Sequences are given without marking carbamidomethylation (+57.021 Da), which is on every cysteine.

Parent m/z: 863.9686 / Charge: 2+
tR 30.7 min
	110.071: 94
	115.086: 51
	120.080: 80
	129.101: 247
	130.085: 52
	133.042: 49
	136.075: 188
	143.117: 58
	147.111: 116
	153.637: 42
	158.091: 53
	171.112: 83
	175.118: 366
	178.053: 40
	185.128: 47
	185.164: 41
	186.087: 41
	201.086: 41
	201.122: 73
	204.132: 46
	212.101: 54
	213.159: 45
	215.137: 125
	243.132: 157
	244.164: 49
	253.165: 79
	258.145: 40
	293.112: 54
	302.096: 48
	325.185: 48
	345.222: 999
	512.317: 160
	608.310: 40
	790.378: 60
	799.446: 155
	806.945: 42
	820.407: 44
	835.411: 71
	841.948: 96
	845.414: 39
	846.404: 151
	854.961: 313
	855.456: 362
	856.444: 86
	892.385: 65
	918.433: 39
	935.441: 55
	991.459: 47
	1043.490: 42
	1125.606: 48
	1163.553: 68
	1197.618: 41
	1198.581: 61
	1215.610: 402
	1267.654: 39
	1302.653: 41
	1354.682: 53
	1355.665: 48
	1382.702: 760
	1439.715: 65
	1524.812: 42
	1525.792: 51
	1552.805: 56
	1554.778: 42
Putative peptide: EIIRPTVQGMAADGIR [secure, 99%]
Molecular formula: C73H127N23O23S | Mass error: +1.8 ppm | Cleavages seen: 10 of 15
Assignments:
int GI-CO	143.12
y1-NH3	158.09
int GI	171.11
y1	175.12
int QG	186.09
int TV	201.12
a2	215.14
b2	243.13
y3	345.22
b4	512.32
y12++	608.31
y8	790.38
y15++	799.45
prec-H2O++	854.96
prec-NH3++	855.46
y9	918.43
b10	1125.61
y12-NH3	1198.58
y12	1215.61
b12	1267.65
y13-NH3	1354.68
b13	1382.70
b14	1439.72
a15	1524.81
b15	1552.81

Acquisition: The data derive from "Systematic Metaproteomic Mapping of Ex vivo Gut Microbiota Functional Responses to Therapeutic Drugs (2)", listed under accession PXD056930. Digestion protease: trypsin. Spectra were recorded on Orbitrap Exploris 480 using HCD fragmentation.